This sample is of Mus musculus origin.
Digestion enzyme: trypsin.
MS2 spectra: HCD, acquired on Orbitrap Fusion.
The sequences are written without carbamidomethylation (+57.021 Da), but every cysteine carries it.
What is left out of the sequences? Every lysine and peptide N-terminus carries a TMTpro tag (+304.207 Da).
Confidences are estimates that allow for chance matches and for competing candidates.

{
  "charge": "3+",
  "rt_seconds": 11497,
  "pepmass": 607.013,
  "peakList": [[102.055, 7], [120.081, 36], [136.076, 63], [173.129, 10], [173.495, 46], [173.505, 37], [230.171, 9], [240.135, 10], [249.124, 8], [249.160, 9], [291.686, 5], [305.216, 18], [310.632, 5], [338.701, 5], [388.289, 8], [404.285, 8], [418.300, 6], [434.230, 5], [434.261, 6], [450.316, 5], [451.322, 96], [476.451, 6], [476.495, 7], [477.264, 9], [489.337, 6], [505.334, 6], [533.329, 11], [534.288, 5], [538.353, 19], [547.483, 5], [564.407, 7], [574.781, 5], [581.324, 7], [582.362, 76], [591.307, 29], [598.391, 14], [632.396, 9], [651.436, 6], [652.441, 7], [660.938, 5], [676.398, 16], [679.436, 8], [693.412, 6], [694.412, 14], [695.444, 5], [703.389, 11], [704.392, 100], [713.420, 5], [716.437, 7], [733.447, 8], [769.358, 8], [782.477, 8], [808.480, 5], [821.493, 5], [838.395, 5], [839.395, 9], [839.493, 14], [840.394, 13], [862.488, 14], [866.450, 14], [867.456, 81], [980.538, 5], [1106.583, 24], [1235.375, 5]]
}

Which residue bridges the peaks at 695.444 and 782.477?
The gap comes to 87.033. The residue that fits is serine (S), residue mass 87.032.

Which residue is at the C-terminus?
The residue is lysine (K).

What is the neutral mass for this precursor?
1818.017 Da; that is (m/z − 1.00728) times 3.

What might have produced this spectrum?
GDGGIYIGSIMK (almost certain, 99%)

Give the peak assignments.
* 451.322 = y1 +K
* 582.362 = y2 +M
* 291.686 = y2(2+)
* 695.444 = y3 +I
* 782.477 = y4 +S
* 839.493 = y5 +G
* 477.264 = b2 +GD
* 534.288 = b3 +G
* 591.307 = b4 +G
* 704.392 = b5 +I
* 867.456 = b6 +Y
* 980.538 = b7 +I
* 821.493 = y5-18
* 1106.583 = b9-18
* 676.398 = a5
* 136.076 = imm Y
* 305.216 = whole tag

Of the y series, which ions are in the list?
y1, y2, y3, y4 and y5.

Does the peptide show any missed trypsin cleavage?
No site was missed.

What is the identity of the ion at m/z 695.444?
Ion: y3. m/z: 695.444. Corresponds to the last 3 residues (IMK), charge 1+.

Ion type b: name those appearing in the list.
b2, b3, b4, b5, b6 and b7.